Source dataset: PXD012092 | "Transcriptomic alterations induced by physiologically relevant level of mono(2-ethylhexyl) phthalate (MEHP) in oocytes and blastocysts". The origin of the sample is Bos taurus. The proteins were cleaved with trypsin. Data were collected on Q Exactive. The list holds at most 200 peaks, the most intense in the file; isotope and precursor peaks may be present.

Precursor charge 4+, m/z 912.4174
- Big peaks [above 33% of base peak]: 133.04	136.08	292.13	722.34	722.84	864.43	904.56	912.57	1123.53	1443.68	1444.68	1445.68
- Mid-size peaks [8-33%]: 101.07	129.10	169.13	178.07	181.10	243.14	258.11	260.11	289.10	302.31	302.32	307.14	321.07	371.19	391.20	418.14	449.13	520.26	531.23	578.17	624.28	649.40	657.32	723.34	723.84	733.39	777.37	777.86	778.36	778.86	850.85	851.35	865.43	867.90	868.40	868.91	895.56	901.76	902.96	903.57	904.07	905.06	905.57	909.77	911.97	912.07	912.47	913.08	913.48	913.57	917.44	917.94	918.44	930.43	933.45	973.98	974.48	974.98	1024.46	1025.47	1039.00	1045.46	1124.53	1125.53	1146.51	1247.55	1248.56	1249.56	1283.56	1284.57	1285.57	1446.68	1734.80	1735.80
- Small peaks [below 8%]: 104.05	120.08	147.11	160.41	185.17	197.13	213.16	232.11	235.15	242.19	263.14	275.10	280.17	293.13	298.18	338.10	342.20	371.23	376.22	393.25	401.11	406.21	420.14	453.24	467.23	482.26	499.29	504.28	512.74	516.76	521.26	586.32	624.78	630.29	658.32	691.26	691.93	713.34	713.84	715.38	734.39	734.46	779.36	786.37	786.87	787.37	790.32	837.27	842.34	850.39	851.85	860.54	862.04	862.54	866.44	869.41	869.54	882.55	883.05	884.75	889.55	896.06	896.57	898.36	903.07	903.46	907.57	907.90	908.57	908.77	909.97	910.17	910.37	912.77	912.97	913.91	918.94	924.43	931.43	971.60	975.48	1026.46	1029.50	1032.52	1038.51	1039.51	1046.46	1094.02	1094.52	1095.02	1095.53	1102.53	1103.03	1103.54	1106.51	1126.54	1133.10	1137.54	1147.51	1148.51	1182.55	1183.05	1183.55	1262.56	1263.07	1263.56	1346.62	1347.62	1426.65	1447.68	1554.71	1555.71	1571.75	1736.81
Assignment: KLEQSFMC[+57.0215]VC[+57.0215]C[+57.0215]QELVYQPVTTDC[+57.0215]LHNVC[+57.0215]K
Probability: 99%
Mods: carbamidomethylation on C8, carbamidomethylation on C10, carbamidomethylation on C11, carbamidomethylation on C23 and carbamidomethylation on C28 | Formula: C153H244N42O49S6 | Share of listed intensity explained: 75% | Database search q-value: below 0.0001 | From protein: E3 ubiquitin-protein ligase UHRF (UHRF2, F1MFX7) | Taxon: Bos taurus | Measured neutral mass: 3645.640 Da | Residues the ladder does not order: K1-L2, C23-L24
Peak labels: 101.07 (imm. Q); 104.05 (imm. M); 120.08 (imm. F); 129.10 (y_1-18); 133.04 (imm. C(cam)); 136.08 (imm. Y); 147.11 (y_1); 169.13 (PV-28 internal); 185.17 (LV-28 internal); 197.13 (PV internal); 213.16 (LV internal); 232.11 (C[+57.0215]V-28 internal); 235.15 (VY-28 internal); 242.19 (b_2); 243.14 (LE internal); 258.11 (EQ internal); 260.11 (C[+57.0215]V internal); 263.14 (VY internal); 280.17 (PVT-18 internal); 289.10 (C[+57.0215]Q internal); 292.13 (YQ internal); 293.13 (YQ internal+i); 298.18 (PVT internal); 307.14 (y_2); 321.07 (C[+57.0215]C[+57.0215] internal); 342.20 (ELV internal); 371.19 (LEQ internal); 371.23 (b_3); 376.22 (LVY internal); 391.20 (VYQ internal); 406.21 (y_3); 418.14 (C[+57.0215]QE internal); 420.14 (C[+57.0215]VC[+57.0215] internal); 449.13 (C[+57.0215]C[+57.0215]Q internal); 482.26 (b_4-17); 499.29 (b_4); 504.28 (LVYQ internal); 512.74 (b_8(2+)); 520.26 (y_4); 521.26 (y_4+i); 531.23 (C[+57.0215]QEL internal); 578.17 (C[+57.0215]C[+57.0215]QE internal); 586.32 (b_5); 624.28 (y_10(2+)); 624.78 (y_10(2+)+i); 657.32 (y_5); 658.32 (y_5+i); 713.34 (y_12-18(2+)); 713.84 (y_12-17(2+)); 715.38 (b_6-18); 722.34 (y_12(2+)); 722.84 (y_12(2+)+i); 723.34 (y_12(2+)+2i); 723.84 (y_12(2+)+3i); 733.39 (b_6); 734.39 (b_6+i); 777.37 (y_13-18(2+)); 777.86 (y_13-17(2+)); 778.36 (y_13-17(2+)+i); 778.86 (y_13-17(2+)+2i); 779.36 (y_13-17(2+)+3i); 786.37 (y_13(2+)); 786.87 (y_13(2+)+i); 787.37 (y_13(2+)+2i); 842.34 (b_13-17(2+)); 850.85 (b_13(2+)); 851.35 (b_13(2+)+i); 851.85 (b_13(2+)+2i); 864.43 (b_7); 865.43 (b_7+i); 866.44 (b_7+2i); 867.90 (y_14(2+)); 868.40 (y_14(2+)+i); 868.91 (y_14(2+)+2i); 869.41 (y_14(2+)+3i); 917.44 (y_15(2+)); 917.94 (y_15(2+)+i); 918.44 (y_15(2+)+2i); 918.94 (y_15(2+)+3i); 930.43 (y_7); 931.43 (y_7+i); 973.98 (y_16(2+)); 974.48 (y_16(2+)+i); 974.98 (y_16(2+)+2i); 975.48 (y_16(2+)+3i); 1024.46 (b_8); 1025.47 (b_8+i); 1026.46 (b_8+2i); 1029.50 (y_17-18(2+)); 1038.51 (y_17(2+)); 1039.00 (y_17(2+)+i); 1039.51 (y_17(2+)+2i); 1045.46 (y_8); 1046.46 (y_8+i); 1094.02 (y_18-17(2+)); 1094.52 (y_18-17(2+)+i); 1095.02 (y_18-17(2+)+2i); 1095.53 (a_9); 1102.53 (y_18(2+)); 1103.03 (y_18(2+)+i); 1103.54 (y_18(2+)+2i); 1106.51 (b_9-17); 1123.53 (b_9); 1124.53 (b_9+i); 1125.53 (b_9+2i); 1126.54 (b_9+3i); 1146.51 (y_9); 1147.51 (y_9+i); 1148.51 (y_9+2i); 1182.55 (y_19(2+)); 1183.05 (y_19(2+)+i); 1183.55 (y_19(2+)+2i); 1247.55 (y_10); 1248.56 (y_10+i); 1249.56 (y_10+2i); 1262.56 (y_20(2+)); 1263.07 (y_20(2+)+i); 1263.56 (y_20(2+)+2i); 1283.56 (b_10); 1284.57 (b_10+i); 1285.57 (b_10+2i); 1346.62 (y_11); 1347.62 (y_11+i); 1426.65 (y_12-17); 1443.68 (y_12); 1444.68 (y_12+i); 1445.68 (y_12+2i); 1446.68 (y_12+3i); 1554.71 (y_13-17); 1555.71 (y_13-17+i); 1571.75 (y_13); 1734.80 (y_14); 1735.80 (y_14+i); 1736.81 (y_14+2i)